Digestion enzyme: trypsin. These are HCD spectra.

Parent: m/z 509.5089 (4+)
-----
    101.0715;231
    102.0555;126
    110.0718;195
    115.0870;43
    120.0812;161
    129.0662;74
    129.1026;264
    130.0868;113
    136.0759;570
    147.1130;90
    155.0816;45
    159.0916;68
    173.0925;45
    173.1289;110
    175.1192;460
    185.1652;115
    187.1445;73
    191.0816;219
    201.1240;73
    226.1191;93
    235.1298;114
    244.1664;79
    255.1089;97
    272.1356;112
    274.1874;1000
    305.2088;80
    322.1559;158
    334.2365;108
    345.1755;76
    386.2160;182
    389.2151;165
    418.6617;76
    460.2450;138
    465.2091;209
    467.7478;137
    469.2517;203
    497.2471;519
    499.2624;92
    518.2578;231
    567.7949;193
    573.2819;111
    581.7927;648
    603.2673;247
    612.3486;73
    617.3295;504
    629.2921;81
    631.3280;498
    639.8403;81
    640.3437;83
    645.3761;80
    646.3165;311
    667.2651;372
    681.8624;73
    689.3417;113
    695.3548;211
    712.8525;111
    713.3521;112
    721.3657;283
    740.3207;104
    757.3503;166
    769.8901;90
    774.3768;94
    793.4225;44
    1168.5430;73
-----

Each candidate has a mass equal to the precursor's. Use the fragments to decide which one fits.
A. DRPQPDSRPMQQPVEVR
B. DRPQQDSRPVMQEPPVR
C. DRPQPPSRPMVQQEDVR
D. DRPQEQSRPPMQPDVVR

C, that is, DRPQPPSRPMVQQEDVR. Matches (b and y ions) = 6 for A, 6 for B, 14 for C and 6 for D.

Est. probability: 99%
Fragment ions:
ion	m/z
y(1) +R	175.1192
y(2) +V	274.1874
y(3) +D	389.2151
y(4) +E	518.2578
y(5) +Q	646.3165
y(6) +Q	774.3768
y(12)(2+)	721.3657
y(13)(2+) +P	769.8901
b(2) +DR	272.1356
b(4) +PQ	497.2471
b(8)(2+)	467.7478
b(10)(2+) +PM	581.7927
b(11)(2+) +V	631.3280
b(12)(2+) +Q	695.3548
y(5)-NH3	629.2921
y(6)-NH3	757.3503
y(12)-NH3(2+)	712.8525
b(2)-NH3	255.1089
b(10)-NH3(2+)	573.2819
a(4)	469.2517
int(PQ)	226.1191
immonium Q	101.0715
immonium E	102.0555
y(12)-NH3(2+) M+1	713.3521